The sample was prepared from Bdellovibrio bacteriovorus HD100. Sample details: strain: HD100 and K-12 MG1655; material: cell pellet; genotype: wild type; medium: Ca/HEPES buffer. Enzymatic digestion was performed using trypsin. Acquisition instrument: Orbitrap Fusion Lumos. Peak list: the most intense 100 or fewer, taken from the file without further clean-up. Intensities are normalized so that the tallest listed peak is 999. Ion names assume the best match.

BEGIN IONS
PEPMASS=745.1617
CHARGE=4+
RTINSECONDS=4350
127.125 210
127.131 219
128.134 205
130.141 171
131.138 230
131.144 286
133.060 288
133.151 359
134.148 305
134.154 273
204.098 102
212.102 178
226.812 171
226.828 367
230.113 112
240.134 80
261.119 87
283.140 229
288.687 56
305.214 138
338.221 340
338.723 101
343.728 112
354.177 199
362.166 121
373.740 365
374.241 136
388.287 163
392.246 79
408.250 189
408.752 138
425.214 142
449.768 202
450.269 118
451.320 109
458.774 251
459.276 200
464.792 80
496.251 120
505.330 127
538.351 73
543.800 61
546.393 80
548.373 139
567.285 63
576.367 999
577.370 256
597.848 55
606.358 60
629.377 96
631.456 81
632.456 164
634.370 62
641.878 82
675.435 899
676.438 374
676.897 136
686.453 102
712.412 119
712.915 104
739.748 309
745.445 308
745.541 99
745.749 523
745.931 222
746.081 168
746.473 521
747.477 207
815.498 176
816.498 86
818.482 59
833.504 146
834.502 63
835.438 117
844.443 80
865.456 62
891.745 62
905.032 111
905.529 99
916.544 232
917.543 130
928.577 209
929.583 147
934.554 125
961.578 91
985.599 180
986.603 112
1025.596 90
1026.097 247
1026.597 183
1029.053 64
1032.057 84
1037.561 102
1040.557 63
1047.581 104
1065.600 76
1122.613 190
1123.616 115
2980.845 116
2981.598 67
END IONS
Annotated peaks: y2 204.098, y3 261.119, y4 362.166, b1 392.246, b2 505.330, b3 576.367, b4 675.435, b6 833.504, b7 934.554, b8 1065.600, b9 1122.613, b15^2+ 1025.596, b6-H2O 815.498, b7-H2O 916.544, b8-H2O 1047.581, a3 548.373, internal GPG 212.102, internal ATG 230.113, internal PNA 283.140, internal PNAA 354.177, internal PNAAA 425.214, internal PNAAAA 496.251, internal PGVK[TMTpro] 686.453, internal PGVK[TMTpro]IE 928.577, tag ion 305.214, reporter ion 127.125, reporter ion 127.131, reporter ion 128.134, reporter ion 130.141, reporter ion 131.138, reporter ion 131.144, reporter ion 133.151, reporter ion 134.148, reporter ion 134.154, b3 isotope 577.370, b4 isotope 676.438, b6-H2O isotope 816.498, b6 isotope 834.502, b7-H2O isotope 917.543, internal PGVK[TMTpro]IE isotope 929.583, b9 isotope 1123.616
Peptide call: [TMTpro]-SIAVASTMGPGVK[TMTpro]IEPNAAAAATGAN
Probability: 90%
Precursor mass error: -0.8 ppm; Explained intensity: 49%; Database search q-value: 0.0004; Source protein: Large ribosomal subunit protein uL1 (rplA, Q6MJ04); Position in protein: 209-234; Organism: Bdellovibrio bacteriovorus; Precursor neutral mass: 2976.618 Da